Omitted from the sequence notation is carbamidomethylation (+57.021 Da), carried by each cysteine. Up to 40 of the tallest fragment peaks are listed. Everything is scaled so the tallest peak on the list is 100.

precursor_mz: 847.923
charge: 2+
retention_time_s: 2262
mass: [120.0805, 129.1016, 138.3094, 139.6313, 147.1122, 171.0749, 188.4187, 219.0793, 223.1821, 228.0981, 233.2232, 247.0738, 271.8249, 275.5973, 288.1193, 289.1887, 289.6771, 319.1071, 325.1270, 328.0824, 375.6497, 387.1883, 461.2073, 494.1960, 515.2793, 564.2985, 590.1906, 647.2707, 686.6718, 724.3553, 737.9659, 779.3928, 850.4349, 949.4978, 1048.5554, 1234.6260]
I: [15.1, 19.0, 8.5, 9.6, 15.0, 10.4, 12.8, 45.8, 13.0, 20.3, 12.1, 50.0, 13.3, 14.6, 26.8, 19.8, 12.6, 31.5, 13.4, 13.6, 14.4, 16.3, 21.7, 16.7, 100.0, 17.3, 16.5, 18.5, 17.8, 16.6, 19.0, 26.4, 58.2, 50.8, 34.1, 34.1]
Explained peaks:
147.11 y1 +K
289.19 y3 +AA
515.28 y5 +PE
779.39 y7 +TY
850.43 y8 +A
949.50 y9 +V
1048.56 y10 +V
1234.63 y12 +GE
247.07 b2 +DM
461.21 b4 +LT
647.27 b6 +GE
129.10 y1-H2O
219.08 a2
288.12 TGE internal
387.19 TGEV internal
Ranking:
#1 DMLTGEVVATYPEAAK	confident, 99%
Modified residues: none
Share of listed intensity explained: 63%
Backbone bonds with an ion: 9 of 15
Protein's organism: Pseudoramibacter alactolyticus
Measured neutral mass: 1693.831 Da

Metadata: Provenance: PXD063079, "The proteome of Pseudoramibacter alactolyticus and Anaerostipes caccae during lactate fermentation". Organisms in this study: Anaerostipes caccae and Pseudoramibacter alactolyticus. Proteolysis: trypsin. Which instrument and fragmentation? Q Exactive and HCD.